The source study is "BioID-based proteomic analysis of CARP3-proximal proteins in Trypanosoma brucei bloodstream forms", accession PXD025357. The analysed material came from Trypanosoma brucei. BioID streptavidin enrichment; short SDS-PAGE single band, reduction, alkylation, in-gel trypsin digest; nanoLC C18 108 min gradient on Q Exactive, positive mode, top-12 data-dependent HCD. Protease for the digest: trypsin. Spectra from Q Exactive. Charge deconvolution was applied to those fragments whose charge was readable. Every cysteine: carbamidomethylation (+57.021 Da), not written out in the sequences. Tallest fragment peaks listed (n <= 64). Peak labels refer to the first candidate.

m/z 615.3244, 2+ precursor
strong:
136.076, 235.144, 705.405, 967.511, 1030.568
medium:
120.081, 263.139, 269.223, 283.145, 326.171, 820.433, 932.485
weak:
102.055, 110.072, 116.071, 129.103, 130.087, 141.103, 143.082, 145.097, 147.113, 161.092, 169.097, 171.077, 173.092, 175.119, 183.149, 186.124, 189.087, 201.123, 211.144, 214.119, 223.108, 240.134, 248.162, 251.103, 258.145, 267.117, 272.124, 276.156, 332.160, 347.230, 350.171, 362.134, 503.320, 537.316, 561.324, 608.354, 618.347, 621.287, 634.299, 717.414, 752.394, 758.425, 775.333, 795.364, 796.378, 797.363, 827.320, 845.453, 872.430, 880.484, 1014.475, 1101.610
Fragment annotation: y(1)-H2O 129.103 | y(1)-NH3 130.087 | immonium Y 136.076 | y(1) 147.113 | a(2) 235.144 | y(2) 248.162 | b(2) 263.139 | internal-VDG 272.124 | b(3)-H2O 332.160 | y(3) 347.230 | b(3) 350.171 | y(5) 503.320 | y(6) 618.347 | y(7) 717.414 | y(8) 880.484 | y(9) 967.511
Rank 1: YVSYVDGVVTK, 0.99
Calculated monoisotopic mass: 1228.6340 Da
Error: +0.2 ppm
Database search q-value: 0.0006
Source protein: Dynein heavy chain, putative (Tb11.02.0760, Q386I6)
Residues: 884-894
Protein's organism: Trypanosoma brucei